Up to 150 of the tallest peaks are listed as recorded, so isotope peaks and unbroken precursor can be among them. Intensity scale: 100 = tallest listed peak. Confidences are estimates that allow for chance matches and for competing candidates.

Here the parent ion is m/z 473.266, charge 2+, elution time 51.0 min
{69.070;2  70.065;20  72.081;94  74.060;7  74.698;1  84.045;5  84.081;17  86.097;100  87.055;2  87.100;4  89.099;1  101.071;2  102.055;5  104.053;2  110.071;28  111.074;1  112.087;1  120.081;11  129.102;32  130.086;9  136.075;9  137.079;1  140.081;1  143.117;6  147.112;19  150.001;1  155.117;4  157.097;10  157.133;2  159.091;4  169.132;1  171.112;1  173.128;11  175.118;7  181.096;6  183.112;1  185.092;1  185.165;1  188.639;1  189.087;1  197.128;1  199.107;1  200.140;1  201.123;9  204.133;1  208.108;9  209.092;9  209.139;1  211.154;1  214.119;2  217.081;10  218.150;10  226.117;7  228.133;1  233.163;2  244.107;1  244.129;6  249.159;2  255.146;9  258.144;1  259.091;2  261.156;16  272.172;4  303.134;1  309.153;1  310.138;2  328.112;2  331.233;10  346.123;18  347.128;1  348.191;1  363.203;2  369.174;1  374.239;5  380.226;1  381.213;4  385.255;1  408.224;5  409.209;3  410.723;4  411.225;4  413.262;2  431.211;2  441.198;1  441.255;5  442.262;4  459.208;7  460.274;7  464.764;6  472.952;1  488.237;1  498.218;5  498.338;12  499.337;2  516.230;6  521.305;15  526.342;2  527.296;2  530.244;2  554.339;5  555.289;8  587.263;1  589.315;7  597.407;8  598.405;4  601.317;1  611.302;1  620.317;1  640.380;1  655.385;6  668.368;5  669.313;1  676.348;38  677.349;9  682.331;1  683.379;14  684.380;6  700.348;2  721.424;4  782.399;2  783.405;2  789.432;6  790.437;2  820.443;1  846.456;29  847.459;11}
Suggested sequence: VGISEEIAK 0.99
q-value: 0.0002 | Order not shown by the fragments: none
Peak annotations: imm(L/I) at 86.097 | imm(V) at 72.081 | y6 at 676.348 | a2 at 129.102 | y8 at 846.456 | y1 at 147.112 | internal SEE at 346.123 | imm(K-NH3) at 84.081 | y8 iso1 at 847.459 | y2 at 218.150 | b2 at 157.097 | y3 at 331.233 | internal SE at 217.081 | y6 iso1 at 677.349 | y2-NH3 at 201.123 | y1-NH3 at 130.086 | internal ISEE at 459.208 | y4 at 460.274 | y5 at 589.315 | internal GI-CO at 143.117 | y7 at 789.432 | imm(E-H2O) at 84.045 | imm(E) at 102.055 | imm(L/I) iso1 at 87.100 | y4-H2O at 442.262 | internal SEE-H2O at 328.112 | y7 iso1 at 790.437 | internal EE at 259.091 | y2-H2O at 200.140 | internal SE-CO at 189.087 | internal GI at 171.112 | internal GIS at 258.144 | internal SEE iso1 at 347.128

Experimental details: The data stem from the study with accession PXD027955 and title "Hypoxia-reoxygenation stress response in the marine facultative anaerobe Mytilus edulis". Organism: Mytilus edulis. Sample details: material: digestive gland mitochondria; extract: phosphoprotein enrichment; treatment: normoxic control. Digested with trypsin. Instrument = Q Exactive.